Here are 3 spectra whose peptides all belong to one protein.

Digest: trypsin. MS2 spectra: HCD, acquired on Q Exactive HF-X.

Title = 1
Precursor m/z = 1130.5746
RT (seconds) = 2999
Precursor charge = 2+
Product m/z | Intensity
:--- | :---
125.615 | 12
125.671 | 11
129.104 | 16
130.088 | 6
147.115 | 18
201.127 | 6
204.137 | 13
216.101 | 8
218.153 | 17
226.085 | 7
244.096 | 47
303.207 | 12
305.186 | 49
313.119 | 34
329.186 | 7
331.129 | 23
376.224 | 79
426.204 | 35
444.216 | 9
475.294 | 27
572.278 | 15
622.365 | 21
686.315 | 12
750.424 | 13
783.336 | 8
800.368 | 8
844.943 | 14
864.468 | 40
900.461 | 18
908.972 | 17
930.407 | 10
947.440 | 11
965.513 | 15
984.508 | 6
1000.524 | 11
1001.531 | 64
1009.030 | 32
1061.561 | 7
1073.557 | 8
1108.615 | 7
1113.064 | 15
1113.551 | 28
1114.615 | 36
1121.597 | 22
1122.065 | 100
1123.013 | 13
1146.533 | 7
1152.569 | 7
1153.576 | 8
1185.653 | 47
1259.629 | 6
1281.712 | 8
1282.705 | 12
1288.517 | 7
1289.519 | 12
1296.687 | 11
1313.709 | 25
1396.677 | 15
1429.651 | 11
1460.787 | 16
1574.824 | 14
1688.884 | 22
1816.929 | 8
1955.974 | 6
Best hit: NESLQNNFQALHNQFVASAK (confident)
Fragment assignments: y1-H2O 129.104, y1-NH3 130.088, y1 147.115, y2-NH3 201.127, a2 216.101, y2 218.153, b2-H2O 226.085, b2 244.096, y3 305.186, b3-H2O 313.119, int(SLQ) 329.186, b3 331.129, y4 376.224, b4-H2O 426.204, b4 444.216, y5 475.294, b5 572.278, y6 622.365, b6 686.315, y7 750.424, b7-NH3 783.336, b7 800.368, y15^2 844.943, y8 864.468, y16-NH3^2 900.461, y16^2 908.972, b8-NH3 930.407, b8 947.440, y17^2 965.513, y9-NH3 984.508, y18-NH3^2 1000.524, y9 1001.531, y18^2 1009.030, y19^2 1073.557, y10 1114.615, parent-NH3^2 1122.065, b10 1146.533, y11 1185.653, b11 1259.629, y12-NH3 1296.687, y12 1313.709, b12 1396.677, y13 1460.787, y14 1574.824, y15 1688.884, y16 1816.929, b17 1955.974

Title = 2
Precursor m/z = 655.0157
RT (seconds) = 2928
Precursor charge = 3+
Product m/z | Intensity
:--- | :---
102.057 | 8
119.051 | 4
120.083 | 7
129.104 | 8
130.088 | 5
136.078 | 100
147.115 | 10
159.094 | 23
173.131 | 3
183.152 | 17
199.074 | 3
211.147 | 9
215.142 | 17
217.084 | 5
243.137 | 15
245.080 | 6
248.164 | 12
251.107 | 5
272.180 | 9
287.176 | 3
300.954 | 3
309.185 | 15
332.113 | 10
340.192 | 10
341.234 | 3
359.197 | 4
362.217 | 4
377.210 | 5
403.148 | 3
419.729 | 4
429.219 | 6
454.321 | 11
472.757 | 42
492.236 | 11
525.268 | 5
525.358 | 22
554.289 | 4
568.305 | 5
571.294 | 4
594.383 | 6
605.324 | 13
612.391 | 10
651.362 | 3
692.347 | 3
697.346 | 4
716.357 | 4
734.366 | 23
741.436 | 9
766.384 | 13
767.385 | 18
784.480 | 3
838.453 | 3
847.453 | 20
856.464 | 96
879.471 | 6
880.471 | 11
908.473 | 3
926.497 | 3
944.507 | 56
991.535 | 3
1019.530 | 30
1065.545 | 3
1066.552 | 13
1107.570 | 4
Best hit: RALLASEDYPLEIDETK (confident)
Fragment assignments: E immonium 102.057, y1-H2O 129.104, y1-NH3 130.088, Y immonium 136.078, y1 147.115, int(PL-CO) 183.152, int(SE-H2O) 199.074, int(PL) 211.147, int(LE-CO) 215.142, int(SE) 217.084, int(LE) 243.137, int(ED) 245.080, y2 248.164, int(SED) 332.113, int(PLE) 340.192, b3 341.234, y3-H2O 359.197, b7-H2O^2 362.217, y3 377.210, b8-H2O^2 419.729, b4 454.321, y8^2 472.757, y4 492.236, b5 525.358, y9^2 554.289, int(PLEID) 568.305, b6-H2O 594.383, y5 605.324, b6 612.391, int(PLEIDE) 697.346, y6-H2O 716.357, y6 734.366, b7 741.436, b8-H2O 838.453, y7 847.453, b8 856.464, y8-H2O 926.497, y8 944.507, a9 991.535, b9 1019.530, y9 1107.570

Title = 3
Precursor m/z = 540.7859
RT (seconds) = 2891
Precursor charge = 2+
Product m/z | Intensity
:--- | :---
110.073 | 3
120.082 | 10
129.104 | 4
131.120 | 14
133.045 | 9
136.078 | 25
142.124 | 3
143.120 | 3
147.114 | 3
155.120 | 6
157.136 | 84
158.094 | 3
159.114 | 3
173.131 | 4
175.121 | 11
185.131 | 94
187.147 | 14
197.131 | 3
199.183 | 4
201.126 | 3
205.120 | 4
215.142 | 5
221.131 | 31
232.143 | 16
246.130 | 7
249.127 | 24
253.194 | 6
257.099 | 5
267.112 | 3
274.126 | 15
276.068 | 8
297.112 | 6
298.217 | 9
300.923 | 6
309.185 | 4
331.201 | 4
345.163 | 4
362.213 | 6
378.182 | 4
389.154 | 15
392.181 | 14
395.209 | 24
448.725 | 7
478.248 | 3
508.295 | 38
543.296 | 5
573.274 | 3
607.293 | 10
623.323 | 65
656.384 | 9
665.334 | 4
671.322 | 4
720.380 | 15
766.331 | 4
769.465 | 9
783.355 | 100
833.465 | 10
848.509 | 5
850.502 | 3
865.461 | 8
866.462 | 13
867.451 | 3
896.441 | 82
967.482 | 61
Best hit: IALC[+57.0215]DLYGR (confident)
Fragment assignments: C(cam) immonium 133.045, Y immonium 136.078, a2 157.136, y1-NH3 158.094, y1 175.121, b2 185.131, y2 232.143, int(LC[+57.0215]-CO) 246.130, int(LC[+57.0215]) 274.126, int(C[+57.0215]D) 276.068, b3 298.217, int(ALC[+57.0215]) 345.163, y3-NH3 378.182, int(LC[+57.0215]D) 389.154, y6^2 392.181, y3 395.209, y7^2 448.725, y4 508.295, b5 573.274, y5 623.323, y6-NH3 766.331, y6 783.355, y7 896.441, y8 967.482

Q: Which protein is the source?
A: Glycoside hydrolase family 1 protein (RAK27_07755, A0AAW9JTG2, Carnobacterium maltaromaticum).

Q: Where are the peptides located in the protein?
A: RALLASEDYPLEIDETK (46-62), NESLQNNFQALHNQFVASAK (200-219), IALCDLYGR (356-364).

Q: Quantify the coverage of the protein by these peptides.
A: 10% coverage, from 46 of 479 residues.